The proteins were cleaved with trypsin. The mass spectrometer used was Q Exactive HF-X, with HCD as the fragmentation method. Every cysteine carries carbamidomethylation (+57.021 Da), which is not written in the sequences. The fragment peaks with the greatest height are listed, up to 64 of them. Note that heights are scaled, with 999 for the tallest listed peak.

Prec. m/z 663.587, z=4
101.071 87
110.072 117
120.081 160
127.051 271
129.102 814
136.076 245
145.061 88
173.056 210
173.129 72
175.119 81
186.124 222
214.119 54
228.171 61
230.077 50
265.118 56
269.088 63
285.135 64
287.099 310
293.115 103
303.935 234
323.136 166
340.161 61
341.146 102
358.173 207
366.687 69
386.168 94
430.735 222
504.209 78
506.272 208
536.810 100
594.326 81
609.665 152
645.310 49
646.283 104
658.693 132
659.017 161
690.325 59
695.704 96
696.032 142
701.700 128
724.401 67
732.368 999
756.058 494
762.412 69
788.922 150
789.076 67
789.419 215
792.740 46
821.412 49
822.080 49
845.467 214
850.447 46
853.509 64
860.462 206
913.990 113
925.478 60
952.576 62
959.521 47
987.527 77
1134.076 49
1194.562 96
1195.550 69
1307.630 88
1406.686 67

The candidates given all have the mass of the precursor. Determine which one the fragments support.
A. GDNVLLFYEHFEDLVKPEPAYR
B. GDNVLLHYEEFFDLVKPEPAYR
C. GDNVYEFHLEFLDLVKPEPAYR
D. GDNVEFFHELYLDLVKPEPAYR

C, sequence GDNVYEFHLEFLDLVKPEPAYR. Count the b and y ions that match: 14 for A, 14 for B, 22 for C and 14 for D.

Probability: 0.99
Matched peaks:
732.368: y6
756.058: y18^3
287.099: b3
136.076: imm. Y
186.124: int. NV-28
430.735: y7^2
789.419: y13^2+i
845.467: y14^2
173.056: b2
506.272: y4
358.173: y6-17^2
860.462: y7
120.081: imm. F
609.665: y15^3
788.922: y13^2
658.693: y16^3
701.700: y17^3
110.072: imm. H
913.990: y15^2
293.115: int. YE
536.810: y9^2
386.168: b4
145.061: a2
594.326: y10^2
175.119: y1
987.527: y16^2
366.687: y6^2
789.076: y19^3
724.401: y12^2
285.135: int. FH
269.088: b3-18
228.171: int. VK
265.118: int. YE-28
214.119: int. NV
230.077: int. DN
959.521: y8